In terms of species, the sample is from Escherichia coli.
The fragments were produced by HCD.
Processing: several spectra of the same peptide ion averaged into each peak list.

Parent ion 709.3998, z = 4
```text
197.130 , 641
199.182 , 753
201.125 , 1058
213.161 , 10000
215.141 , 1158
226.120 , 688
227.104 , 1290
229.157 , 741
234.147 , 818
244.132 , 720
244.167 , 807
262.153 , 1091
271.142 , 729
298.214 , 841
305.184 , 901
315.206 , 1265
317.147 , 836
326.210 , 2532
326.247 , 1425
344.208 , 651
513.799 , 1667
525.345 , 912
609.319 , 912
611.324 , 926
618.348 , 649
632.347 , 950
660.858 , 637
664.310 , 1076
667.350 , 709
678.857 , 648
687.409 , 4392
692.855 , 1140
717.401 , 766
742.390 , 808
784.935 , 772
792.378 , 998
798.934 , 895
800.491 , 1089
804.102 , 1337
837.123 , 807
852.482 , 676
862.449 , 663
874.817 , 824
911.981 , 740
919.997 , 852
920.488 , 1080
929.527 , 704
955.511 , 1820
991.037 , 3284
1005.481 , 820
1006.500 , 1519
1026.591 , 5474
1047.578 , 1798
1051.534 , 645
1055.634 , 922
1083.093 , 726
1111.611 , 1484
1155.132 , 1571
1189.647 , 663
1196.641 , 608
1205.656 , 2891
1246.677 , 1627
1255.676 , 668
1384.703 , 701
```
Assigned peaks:
ion	m/z
y2	234.147
y3	305.184
y7	687.409
y7++	344.208
y8	800.491
y10	1026.591
y10++	513.799
y11	1189.647
y12	1246.677
y17++	919.997
y18++	955.511
y19++	991.037
y20++	1047.578
y21++	1083.093
y22++	1111.611
y23++	1155.132
y24++	1205.656
y24+++	804.102
y25+++	837.123
y26+++	874.817
b2	213.161
b3	326.247
y4-NH3++	201.125
y24-H2O++	1196.641
TI-H2O internal	197.130
TI internal	215.141
PE internal	227.104
TSGA internal	317.147
y17++ isotope	920.488
Peptide: IVIVTSGAIAAGREHLGYPELPATIASK, 0.99
Modified residues: none; Chemical formula: C128H212N34O38; Calculated monoisotopic mass: 2833.5702 Da; Share of listed intensity explained: 63%; Bonds covered: 17 of 27; From protein: Glutamate 5-kinase (proB, P0A7B5); Residues: 45-72; Order taken from the database: I1-V2, G12-L16, P19-E20, P22-I25, S27-K28